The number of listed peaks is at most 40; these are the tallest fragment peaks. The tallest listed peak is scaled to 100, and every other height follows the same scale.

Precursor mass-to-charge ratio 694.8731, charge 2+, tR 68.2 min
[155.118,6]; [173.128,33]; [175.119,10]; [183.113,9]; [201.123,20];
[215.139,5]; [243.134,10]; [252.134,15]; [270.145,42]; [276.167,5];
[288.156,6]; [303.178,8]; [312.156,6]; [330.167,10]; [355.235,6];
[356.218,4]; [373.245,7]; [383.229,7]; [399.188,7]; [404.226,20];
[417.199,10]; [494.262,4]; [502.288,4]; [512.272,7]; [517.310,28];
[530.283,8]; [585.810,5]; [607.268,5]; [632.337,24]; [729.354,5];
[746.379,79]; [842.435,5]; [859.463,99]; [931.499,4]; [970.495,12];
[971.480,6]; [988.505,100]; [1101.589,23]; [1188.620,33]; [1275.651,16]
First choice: LSSLELNDLTQR
P(correct): 99%
Alternative assignments: none close
Modified residues: none
Molecular formula: C58H101N17O22
Species: Pisum sativum
Measured neutral mass: 1387.732 Da
Marked peaks: 173.128 = a2, 175.119 = y1, 183.113 = b2-H2O, 201.123 = b2, 215.139 = internal LT, 243.134 = internal LE, 270.145 = b3-H2O, 288.156 = b3, 303.178 = y2, 312.156 = internal SLE-H2O, 330.167 = internal SLE, 356.218 = internal LEL, 383.229 = b4-H2O, 404.226 = y3, 417.199 = internal SSLE, 502.288 = a5, 512.272 = b5-H2O, 517.310 = y4, 530.283 = b5, 585.810 = y10-H2O^2, 632.337 = y5, 729.354 = y6-NH3, 746.379 = y6, 842.435 = y7-NH3, 859.463 = y7, 970.495 = y8-H2O, 971.480 = y8-NH3, 988.505 = y8, 1101.589 = y9, 1188.620 = y10, 1275.651 = y11

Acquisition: The sample was taken from Lathyrus oleraceus. Proteins were subjected to digestion with trypsin. MS/MS acquired on Orbitrap Eclipse.